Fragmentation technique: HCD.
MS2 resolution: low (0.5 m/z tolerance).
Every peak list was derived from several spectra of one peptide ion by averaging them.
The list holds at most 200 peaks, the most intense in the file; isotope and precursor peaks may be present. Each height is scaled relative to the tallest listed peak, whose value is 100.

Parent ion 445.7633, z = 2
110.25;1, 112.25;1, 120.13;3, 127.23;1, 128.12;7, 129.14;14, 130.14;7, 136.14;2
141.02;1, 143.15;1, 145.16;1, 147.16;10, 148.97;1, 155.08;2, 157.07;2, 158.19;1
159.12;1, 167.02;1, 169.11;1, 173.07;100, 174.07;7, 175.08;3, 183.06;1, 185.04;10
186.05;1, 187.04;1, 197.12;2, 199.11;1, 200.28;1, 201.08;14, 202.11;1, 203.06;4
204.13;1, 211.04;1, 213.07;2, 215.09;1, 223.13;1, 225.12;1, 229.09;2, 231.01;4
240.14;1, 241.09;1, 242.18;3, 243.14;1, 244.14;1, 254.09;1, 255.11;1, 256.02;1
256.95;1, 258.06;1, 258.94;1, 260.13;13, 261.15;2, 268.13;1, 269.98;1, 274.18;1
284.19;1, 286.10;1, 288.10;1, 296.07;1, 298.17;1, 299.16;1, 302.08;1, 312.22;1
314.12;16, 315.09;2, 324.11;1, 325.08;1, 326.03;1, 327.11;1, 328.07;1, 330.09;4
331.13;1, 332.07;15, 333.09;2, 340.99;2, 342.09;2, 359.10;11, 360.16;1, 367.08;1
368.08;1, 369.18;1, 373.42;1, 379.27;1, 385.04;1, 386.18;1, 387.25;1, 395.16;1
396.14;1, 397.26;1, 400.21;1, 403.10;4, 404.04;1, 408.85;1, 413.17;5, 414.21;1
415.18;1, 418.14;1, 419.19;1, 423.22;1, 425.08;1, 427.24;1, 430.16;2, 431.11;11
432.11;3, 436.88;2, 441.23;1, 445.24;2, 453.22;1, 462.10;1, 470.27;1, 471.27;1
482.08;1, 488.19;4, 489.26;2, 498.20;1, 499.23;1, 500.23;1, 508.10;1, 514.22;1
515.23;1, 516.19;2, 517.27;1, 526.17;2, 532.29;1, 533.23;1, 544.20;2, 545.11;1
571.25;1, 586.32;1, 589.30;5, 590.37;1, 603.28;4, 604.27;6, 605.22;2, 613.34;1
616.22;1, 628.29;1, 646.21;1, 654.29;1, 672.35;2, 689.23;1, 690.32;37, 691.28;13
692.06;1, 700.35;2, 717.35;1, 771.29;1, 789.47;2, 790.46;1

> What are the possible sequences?
* TVTTEVLK (99%)

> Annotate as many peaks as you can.
y1-H2O+ 129.14; y1+ 147.16; a2+ 173.07; b2+ 201.08; y2-H2O+ 242.18; y2+ 260.13; y3+ 359.10; y3+ isotope 360.16; b4+ 403.10; b4+ isotope 404.04; p-H2O++ 436.88; y4+ 488.19; y5+ 589.30; y5+ isotope 590.37; a6+ 603.28; y6+ 690.32; y6+ isotope 691.28

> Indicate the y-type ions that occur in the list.
y1, y2, y3, y4, y5 and y6.